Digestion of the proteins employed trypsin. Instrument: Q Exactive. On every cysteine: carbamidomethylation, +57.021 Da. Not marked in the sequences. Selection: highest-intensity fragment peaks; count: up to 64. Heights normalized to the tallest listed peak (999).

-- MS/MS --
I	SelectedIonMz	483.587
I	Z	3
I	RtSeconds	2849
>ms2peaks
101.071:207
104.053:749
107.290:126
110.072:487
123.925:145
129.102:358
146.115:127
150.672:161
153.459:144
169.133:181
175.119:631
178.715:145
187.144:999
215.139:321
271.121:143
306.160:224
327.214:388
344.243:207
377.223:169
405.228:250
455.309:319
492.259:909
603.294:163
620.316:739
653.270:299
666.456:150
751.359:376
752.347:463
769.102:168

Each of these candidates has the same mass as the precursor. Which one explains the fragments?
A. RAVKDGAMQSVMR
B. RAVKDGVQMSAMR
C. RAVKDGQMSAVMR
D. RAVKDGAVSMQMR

Best fit: A
Ion types: b and y; matched: 8 for A, 4 for B, 5 for C and 5 for D.

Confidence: secure
Labelled peaks:
101.071 Q immonium
104.053 M immonium
175.119 y1
306.160 y2
327.214 b3
405.228 y3
455.309 b4
492.259 y4
603.294 y5-NH3
620.316 y5
751.359 y6